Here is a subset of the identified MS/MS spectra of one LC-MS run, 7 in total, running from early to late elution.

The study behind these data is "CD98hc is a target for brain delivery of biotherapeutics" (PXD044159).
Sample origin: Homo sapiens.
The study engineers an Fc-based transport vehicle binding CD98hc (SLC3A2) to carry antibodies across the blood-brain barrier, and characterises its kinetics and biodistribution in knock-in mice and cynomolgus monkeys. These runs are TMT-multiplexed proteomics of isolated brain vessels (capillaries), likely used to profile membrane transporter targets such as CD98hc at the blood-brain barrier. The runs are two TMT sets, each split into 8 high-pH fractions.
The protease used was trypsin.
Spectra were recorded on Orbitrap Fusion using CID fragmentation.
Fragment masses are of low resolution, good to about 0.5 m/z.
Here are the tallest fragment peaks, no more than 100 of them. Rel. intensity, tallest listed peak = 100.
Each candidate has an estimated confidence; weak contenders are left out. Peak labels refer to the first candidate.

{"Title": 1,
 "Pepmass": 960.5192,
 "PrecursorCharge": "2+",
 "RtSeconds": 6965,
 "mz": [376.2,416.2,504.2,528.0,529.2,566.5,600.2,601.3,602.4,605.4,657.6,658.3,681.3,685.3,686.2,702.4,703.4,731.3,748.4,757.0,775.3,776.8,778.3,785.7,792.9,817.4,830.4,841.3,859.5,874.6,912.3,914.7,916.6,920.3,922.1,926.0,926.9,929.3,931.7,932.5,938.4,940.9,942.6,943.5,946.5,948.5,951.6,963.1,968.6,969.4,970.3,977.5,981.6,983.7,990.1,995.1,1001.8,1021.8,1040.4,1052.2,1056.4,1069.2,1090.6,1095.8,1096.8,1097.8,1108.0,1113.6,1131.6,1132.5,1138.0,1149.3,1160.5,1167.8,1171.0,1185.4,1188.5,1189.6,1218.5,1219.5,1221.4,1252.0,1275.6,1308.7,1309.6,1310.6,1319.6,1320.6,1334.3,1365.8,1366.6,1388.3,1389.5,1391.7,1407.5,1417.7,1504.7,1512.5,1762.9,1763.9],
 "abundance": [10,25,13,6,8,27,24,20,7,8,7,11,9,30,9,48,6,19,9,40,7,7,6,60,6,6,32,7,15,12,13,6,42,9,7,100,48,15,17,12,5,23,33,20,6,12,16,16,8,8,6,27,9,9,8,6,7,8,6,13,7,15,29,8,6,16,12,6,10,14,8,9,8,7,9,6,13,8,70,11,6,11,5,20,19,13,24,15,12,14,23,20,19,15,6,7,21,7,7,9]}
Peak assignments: 376.2 is y1+ +K(tmt), 504.2 is y2+ +Q, 702.4 is y4+ +TP, 817.4 is y5+ +D, 977.5 is y6+ +C(cam), 1090.6 is y7+ +I, 1320.6 is y9+ +MV, 1391.7 is y10+ +A, 1504.7 is y11+ +I, 416.2 is b2+ +(tmt)-AD, 529.2 is b3+ +I, 600.2 is b4+ +A, 731.3 is b5+ +M, 830.4 is b6+ +V, 1218.5 is b9+ +IC(cam)D, 1319.6 is b10+ +T, 685.3 is y4-NH3+, 951.6 is parent-H2O++, 686.2 is y4-NH3+ isotope, 1219.5 is b9+ isotope
Proposed peptide: (tmt)-ADIAMVIC(cam)DTPQK(tmt), probability 0.99
Theoretical neutral mass: 1919.0262 Da
Share of listed intensity explained: 29%
Bonds covered: 11 of 12
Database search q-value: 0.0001

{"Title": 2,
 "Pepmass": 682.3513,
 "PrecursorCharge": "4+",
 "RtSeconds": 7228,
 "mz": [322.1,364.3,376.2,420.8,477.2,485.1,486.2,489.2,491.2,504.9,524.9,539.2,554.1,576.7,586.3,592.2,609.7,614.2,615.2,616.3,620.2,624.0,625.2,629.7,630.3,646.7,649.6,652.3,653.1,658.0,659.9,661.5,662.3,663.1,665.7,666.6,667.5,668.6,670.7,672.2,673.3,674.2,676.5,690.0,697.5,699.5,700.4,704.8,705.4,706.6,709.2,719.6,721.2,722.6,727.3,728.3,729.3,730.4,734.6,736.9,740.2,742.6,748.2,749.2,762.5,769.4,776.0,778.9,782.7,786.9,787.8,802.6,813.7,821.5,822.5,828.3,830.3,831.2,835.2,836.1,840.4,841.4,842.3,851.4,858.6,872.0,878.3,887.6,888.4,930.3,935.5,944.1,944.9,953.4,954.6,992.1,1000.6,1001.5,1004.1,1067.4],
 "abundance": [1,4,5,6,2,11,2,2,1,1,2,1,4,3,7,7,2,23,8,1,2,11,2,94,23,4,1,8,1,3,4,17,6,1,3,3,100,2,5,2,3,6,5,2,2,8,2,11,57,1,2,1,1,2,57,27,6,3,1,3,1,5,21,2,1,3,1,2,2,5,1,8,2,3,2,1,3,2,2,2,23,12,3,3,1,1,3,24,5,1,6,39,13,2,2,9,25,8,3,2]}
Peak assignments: 485.1 is y3+ +YFR, 614.2 is y4+ +E, 727.3 is y5+ +I, 840.4 is y6+ +L, 1067.4 is y8+ +NL, 786.9 is b12++, 830.3 is b13++ +S, 887.6 is b14++ +N, 944.1 is b15++ +L, 1000.6 is b16++ +L, 486.2 is y3+ isotope, 615.2 is y4+ isotope, 728.3 is y5+ isotope, 841.4 is y6+ isotope
Proposed peptide: (tmt)-VVTNYNSAHDQNSNLLIEYFR, probability 0.90
Theoretical neutral mass: 2725.3663 Da
Share of listed intensity explained: 31%
Bonds covered: 7 of 20
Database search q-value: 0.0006

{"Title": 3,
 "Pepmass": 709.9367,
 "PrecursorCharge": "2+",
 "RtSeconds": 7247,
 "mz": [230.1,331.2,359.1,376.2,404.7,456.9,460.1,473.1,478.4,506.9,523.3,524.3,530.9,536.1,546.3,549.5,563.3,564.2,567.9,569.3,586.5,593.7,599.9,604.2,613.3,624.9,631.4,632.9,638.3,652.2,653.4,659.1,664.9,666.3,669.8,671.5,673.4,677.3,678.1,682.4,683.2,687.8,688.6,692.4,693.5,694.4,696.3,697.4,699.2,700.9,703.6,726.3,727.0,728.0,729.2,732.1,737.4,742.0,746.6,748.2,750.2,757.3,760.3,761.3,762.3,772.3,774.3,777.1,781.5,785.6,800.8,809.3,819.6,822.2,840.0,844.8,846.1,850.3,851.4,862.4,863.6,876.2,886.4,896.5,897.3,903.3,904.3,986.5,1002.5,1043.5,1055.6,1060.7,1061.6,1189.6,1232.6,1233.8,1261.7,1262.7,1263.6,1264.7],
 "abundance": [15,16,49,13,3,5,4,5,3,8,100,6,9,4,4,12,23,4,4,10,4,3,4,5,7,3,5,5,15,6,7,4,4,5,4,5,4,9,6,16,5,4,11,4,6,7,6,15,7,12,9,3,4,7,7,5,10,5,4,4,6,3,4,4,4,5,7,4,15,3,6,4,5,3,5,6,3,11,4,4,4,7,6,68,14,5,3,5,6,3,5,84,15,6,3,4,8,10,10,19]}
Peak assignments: 376.2 is y1+ +K(tmt), 523.3 is y2+ +F, 638.3 is y3+ +D, 737.4 is y4+ +V, 1060.7 is y7+ +PIL, 530.9 is y7++, 359.1 is b1+ +(tmt)-E, 569.3 is b3+ +PI, 682.4 is b4+ +L, 781.5 is b5+ +V, 896.5 is b6+ +D, 1043.5 is b7+ +F, 331.2 is a1+, 700.9 is parent-H2O++, 524.3 is y2+ isotope, 1061.6 is y7+ isotope
Proposed peptide: (tmt)-EPILVDFK(tmt), probability 0.99
Theoretical neutral mass: 1417.8586 Da
Share of listed intensity explained: 47%
Bonds covered: 6 of 7
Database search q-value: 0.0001

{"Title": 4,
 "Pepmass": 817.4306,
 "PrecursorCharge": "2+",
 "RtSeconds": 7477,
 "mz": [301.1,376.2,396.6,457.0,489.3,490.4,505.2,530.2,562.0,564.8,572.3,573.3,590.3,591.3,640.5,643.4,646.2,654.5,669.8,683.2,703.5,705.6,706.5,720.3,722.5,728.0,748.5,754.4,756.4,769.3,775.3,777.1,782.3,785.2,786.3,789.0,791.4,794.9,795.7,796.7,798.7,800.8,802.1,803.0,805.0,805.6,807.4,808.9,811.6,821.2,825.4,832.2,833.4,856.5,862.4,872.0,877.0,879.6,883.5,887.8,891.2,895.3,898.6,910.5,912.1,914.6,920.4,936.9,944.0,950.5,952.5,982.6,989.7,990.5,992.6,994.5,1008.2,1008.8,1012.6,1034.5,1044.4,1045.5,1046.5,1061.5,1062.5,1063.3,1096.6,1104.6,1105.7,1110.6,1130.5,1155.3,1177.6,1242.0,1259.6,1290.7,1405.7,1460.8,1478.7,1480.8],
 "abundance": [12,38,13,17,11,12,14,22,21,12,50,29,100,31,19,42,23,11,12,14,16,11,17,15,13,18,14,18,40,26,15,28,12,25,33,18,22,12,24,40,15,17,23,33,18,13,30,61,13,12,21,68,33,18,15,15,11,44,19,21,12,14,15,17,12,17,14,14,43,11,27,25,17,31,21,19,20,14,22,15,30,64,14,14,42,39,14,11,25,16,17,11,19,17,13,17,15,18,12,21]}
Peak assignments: 489.3 is y3+ +WQR, 590.3 is y4+ +T, 1062.5 is y8+, 1177.6 is y9+ +D, 572.3 is b3+ +(tmt)-VQD, 1045.5 is y8-NH3+, 591.3 is y4+ isotope, 1046.5 is y8-NH3+ isotope
Proposed peptide: (tmt)-VQDFIPDTWQR, probability 0.95
Theoretical neutral mass: 1632.8463 Da
Share of listed intensity explained: 15%
Bonds covered: 4 of 10
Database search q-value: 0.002

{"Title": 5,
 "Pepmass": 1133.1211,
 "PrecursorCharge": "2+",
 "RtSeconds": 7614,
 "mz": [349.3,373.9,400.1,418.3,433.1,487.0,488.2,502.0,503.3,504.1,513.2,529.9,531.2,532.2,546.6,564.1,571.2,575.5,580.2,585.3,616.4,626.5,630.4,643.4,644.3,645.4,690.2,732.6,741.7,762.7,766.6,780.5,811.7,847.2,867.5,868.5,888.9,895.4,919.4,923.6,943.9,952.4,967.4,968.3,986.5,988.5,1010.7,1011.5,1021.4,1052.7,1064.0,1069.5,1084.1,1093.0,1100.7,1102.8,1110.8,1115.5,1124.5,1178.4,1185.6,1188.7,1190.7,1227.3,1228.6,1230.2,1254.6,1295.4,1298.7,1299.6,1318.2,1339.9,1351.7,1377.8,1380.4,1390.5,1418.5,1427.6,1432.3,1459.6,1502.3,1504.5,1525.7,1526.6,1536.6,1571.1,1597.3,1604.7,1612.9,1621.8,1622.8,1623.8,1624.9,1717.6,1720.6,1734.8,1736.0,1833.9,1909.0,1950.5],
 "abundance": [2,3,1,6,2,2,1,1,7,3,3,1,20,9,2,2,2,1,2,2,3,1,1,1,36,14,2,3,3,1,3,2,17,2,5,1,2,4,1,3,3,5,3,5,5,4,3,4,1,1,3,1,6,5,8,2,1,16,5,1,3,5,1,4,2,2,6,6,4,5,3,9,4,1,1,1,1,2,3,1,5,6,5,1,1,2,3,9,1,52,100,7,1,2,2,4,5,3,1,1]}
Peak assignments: 780.5 is y5+, 867.5 is y6+ +S, 1011.5 is y8+ +GS, 1298.7 is y11+ +ASE, 1621.8 is y14+ +PPE, 811.7 is y14++, 1734.8 is y15+ +L, 418.3 is b2+ +(tmt)-ST, 531.2 is b3+ +L, 644.3 is b4+ +L, 967.4 is b7+ +PPE, 1254.6 is b10+ +ASE, 1604.7 is y14-NH3+, 513.2 is b3-H2O+, 503.3 is a3+, 616.4 is a4+, 532.2 is b3+ isotope, 645.4 is b4+ isotope, 868.5 is y6+ isotope, 1736.0 is y15+ isotope
Proposed peptide: (tmt)-STLLPPEASEGSSSFLGK(tmt), probability 0.99
Theoretical neutral mass: 2264.2306 Da
Share of listed intensity explained: 39%
Bonds covered: 7 of 17
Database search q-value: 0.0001

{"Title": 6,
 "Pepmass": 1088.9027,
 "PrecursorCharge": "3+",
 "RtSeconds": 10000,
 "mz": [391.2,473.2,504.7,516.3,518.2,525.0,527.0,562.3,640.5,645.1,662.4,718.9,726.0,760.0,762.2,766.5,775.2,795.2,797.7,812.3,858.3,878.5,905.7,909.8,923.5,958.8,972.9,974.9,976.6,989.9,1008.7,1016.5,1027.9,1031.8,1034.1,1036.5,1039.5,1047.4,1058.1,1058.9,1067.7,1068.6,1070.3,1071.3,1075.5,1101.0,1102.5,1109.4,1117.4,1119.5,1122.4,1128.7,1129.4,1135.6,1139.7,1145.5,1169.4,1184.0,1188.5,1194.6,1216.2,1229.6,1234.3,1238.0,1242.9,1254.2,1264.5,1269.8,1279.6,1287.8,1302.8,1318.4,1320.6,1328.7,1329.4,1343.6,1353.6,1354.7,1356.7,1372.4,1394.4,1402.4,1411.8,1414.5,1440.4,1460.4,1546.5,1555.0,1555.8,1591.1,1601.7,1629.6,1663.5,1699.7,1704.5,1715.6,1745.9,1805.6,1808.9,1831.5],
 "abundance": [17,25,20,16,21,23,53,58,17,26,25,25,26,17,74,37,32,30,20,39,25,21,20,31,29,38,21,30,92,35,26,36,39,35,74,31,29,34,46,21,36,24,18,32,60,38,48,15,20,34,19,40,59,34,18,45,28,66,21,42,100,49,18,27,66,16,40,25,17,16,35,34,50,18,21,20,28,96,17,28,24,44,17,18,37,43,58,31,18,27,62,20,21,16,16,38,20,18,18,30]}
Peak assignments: 562.3 is y2+ +WK(tmt), 762.2 is y4+ +AE, 976.6 is y6+ +TI, 1047.4 is y7+ +A, 1320.6 is y10+ +SDA, 1601.7 is y13+ +SGH, 1715.6 is y14+ +N, 1036.5 is y17++ +ELI, 1129.4 is y19++ +AD, 1254.2 is y21++ +HL, 504.7 is b7++, 1194.6 is b9+ +AD, 662.4 is b10++ +E, 718.9 is b11++ +L, 972.9 is b16++, 1016.5 is b17++ +S, 1109.4 is b19++ +DA, 1145.5 is b20++ +A, 1287.8 is b23++ +TIA, 858.3 is y14++ or y5-NH3+
Proposed peptide: (tmt)-VDTVNHLADELINSGHSDAATIAEWK(tmt), probability 0.99
Theoretical neutral mass: 3263.6828 Da
Share of listed intensity explained: 24%
Bonds covered: 14 of 25
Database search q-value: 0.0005

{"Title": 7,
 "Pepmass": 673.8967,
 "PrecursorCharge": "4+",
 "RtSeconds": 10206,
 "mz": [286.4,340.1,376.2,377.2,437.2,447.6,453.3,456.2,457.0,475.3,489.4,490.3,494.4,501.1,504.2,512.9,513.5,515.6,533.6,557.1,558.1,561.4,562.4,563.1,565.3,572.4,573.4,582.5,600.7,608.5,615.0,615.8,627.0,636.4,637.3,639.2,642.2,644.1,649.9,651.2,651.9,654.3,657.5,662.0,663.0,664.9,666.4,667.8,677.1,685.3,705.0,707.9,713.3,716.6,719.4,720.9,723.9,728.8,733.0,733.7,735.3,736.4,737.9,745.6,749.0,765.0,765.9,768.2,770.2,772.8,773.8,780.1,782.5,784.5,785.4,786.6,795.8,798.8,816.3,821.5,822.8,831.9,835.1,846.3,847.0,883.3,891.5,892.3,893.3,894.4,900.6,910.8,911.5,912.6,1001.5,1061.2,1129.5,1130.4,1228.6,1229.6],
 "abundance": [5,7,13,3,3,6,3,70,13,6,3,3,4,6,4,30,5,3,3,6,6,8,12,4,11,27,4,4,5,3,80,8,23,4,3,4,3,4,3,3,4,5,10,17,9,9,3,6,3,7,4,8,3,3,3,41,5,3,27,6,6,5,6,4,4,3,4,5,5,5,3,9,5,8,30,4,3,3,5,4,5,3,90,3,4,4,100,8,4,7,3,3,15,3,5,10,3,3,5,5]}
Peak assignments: 376.2 is y1+ +K(tmt), 475.3 is y2+ +V, 572.4 is y3+ +P, 911.5 is y6+ +PNQ, 456.2 is y6++, 512.9 is y7++ +L, 562.4 is y8++ +V, 627.0 is y9++ +E, 733.0 is y11++ +IV, 1001.5 is b7+, 1129.5 is b8+ +Q, 565.3 is b8++, 1228.6 is b9+ +V, 615.0 is b9++, 720.9 is b11++ +IV, 835.1 is b13++ +EV, 891.5 is b14++ +L, 1061.2 is b17++ +PNQ, 785.4 is b5+ or b12++, 377.2 is y1+ isotope, 573.4 is y3+ isotope, 912.6 is y6+ isotope
Proposed peptide: (tmt)-TNILNSEQVIVEVLPNQPVK(tmt), probability 0.99
Theoretical neutral mass: 2691.5577 Da
Share of listed intensity explained: 61%
Bonds covered: 10 of 19
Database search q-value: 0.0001